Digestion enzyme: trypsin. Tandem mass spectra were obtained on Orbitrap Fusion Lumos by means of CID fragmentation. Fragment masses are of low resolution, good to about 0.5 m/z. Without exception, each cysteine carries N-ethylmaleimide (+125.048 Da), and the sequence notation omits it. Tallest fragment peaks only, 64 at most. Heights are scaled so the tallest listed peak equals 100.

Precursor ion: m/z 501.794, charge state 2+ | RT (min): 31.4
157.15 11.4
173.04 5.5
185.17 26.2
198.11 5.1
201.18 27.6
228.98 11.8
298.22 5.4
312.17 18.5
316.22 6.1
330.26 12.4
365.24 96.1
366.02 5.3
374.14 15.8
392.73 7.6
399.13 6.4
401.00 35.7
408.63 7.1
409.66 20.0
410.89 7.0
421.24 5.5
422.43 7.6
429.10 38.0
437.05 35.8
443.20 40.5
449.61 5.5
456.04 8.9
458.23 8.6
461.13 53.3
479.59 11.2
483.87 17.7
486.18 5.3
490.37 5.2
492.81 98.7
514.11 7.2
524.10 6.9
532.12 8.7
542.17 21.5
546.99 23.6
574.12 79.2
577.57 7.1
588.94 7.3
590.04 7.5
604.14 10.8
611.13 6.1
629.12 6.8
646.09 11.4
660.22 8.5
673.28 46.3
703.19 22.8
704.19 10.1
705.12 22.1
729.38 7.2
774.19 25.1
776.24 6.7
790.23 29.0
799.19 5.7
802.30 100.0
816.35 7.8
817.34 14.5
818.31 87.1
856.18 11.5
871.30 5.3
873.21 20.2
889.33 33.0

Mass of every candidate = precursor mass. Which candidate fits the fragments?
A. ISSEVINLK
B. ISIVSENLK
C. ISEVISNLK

Choice C (ISEVISNLK). Per candidate, the matched b and y ions number 6 for A, 7 for B and 12 for C.

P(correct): 0.99
What each peak is: 173.04 a2 | 312.17 b3-H2O | 374.14 y3 | 429.10 b4 | 461.13 y4 | 492.81 parent-H2O 2+ | 524.10 b5-H2O | 542.17 b5 | 574.12 y5 | 611.13 b6-H2O | 629.12 b6 | 673.28 y6 | 802.30 y7 | 871.30 y8-H2O | 889.33 y8